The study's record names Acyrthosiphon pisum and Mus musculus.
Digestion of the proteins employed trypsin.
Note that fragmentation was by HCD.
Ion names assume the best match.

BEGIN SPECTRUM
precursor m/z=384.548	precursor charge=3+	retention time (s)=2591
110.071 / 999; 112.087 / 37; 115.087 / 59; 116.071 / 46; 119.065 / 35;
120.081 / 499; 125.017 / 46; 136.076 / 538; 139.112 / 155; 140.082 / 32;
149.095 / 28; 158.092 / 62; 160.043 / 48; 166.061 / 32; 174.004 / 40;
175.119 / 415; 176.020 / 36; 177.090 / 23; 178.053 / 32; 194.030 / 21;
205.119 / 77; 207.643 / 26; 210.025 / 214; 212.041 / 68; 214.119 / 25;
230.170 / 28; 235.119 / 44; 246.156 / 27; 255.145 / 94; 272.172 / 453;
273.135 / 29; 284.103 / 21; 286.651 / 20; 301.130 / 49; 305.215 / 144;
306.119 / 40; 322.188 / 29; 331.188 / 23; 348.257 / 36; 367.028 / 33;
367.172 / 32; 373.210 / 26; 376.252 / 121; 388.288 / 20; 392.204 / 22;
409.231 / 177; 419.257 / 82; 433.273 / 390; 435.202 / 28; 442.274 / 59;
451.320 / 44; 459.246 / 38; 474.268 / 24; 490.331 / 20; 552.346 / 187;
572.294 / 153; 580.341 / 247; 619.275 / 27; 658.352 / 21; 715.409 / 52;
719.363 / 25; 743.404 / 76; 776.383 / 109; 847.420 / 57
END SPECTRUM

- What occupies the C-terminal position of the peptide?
  R, arginine.

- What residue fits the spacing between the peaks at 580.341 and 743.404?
  Spacing 163.063 -> tyrosine (Y), residue mass 163.063.

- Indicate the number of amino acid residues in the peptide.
  The peptide is 7 residues long.

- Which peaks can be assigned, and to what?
  175.119: y1 +R
272.172: y2 +P
409.231: y3 +H
205.119: y3++
572.294: y4 +Y
286.651: y4++
719.363: y5 +F
776.383: y6 +G
376.252: b1 +[TMTpro]-A
433.273: b2 +G
580.341: b3 +F
743.404: b4 +Y
158.092: y1-NH3
255.145: y2-NH3
392.204: y3-NH3
348.257: a1
552.346: a3
715.409: a4
235.119: internal HP
273.135: internal YH-CO
301.130: internal YH
110.071: Imm-H
112.087: Imm-R-NH3
120.081: Imm-F
136.076: Imm-Y
305.215: whole tag

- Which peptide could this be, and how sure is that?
  #1 [TMTpro]-AGFYHPR, very strong

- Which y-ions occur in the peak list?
  y1, y2, y3, y4, y5 and y6.

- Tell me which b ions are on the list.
  b1, b2, b3 and b4.

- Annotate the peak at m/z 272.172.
  m/z 272.172 = y2; the last 2 residues (PR), charge 1+.

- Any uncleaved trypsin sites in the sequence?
  None were missed.